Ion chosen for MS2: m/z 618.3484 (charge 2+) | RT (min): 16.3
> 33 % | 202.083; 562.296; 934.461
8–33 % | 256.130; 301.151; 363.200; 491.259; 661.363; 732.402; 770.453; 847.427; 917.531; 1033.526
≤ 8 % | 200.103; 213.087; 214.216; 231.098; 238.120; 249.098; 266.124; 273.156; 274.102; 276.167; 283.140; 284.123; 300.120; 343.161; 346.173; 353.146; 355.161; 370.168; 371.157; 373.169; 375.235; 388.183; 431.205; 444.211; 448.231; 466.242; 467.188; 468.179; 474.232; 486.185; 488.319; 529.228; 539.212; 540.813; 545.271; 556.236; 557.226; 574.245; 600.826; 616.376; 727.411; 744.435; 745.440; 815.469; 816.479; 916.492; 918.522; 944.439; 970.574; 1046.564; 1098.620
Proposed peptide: HQK[Lactyl]PVLTGQR [low, 40%]
Identified fragments:
y7	770.453
y8 +K[Lactyl]	970.574
y9 +Q	1098.620
b2 +HQ	266.124
b3 +K[Lactyl]	466.242
y9-H2O 2+	540.813
b2-NH3	249.098
b3-H2O	448.231
b8-NH3	916.492

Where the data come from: The sample was sourced from Homo sapiens. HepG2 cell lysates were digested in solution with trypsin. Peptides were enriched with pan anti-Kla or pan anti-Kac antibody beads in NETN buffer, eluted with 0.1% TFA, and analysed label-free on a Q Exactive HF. Recorded for this sample: strain: HepG2; material: cells; health: hepatoblastoma; genotype: SIRT1 knockout; extract: lysine lactylation peptide enrichment (pan anti-Kla). The proteins had been digested by trypsin. MS instrument: Q Exactive HF | fragmentation: HCD.